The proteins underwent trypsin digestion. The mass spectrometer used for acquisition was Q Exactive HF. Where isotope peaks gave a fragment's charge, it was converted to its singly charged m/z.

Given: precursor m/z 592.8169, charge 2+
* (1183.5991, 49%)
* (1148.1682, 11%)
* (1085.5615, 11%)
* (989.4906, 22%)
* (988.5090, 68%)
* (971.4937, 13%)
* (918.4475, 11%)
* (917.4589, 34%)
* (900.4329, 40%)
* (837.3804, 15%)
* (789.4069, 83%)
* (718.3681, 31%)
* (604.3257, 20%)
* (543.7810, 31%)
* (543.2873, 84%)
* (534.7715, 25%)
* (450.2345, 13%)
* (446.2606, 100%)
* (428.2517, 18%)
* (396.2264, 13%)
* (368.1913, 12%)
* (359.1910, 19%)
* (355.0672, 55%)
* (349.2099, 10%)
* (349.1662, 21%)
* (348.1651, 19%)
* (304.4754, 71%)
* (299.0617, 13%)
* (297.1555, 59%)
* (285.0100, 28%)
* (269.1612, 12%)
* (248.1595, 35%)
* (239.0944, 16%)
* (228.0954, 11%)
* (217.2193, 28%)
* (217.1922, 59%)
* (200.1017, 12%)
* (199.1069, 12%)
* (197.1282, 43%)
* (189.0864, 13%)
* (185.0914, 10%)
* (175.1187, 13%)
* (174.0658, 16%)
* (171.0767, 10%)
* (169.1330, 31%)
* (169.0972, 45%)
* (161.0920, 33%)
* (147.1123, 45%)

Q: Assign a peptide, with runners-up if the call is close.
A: VPAQANGTPTTK, 99%

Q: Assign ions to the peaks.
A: 147.1123 [y1] | 169.0972 [int(PA)] | 169.1330 [a2] | 197.1282 [b2] | 199.1069 [int(TP)] | 200.1017 [int(AQ)] | 248.1595 [y2] | 297.1555 [int(PAQ)] | 349.2099 [y3] | 368.1913 [int(PAQA)] | 396.2264 [b4] | 428.2517 [y4-H2O] | 446.2606 [y4] | 450.2345 [b5-NH3] | 534.7715 [y11-NH3^2+] | 543.2873 [y11^2+] | 604.3257 [y6] | 718.3681 [y7] | 789.4069 [y8] | 900.4329 [y9-NH3] | 917.4589 [y9] | 971.4937 [y10-NH3] | 988.5090 [y10] | 1085.5615 [y11]

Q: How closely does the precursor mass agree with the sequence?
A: We calculate m/z 592.8171, so the error is -0.4 ppm.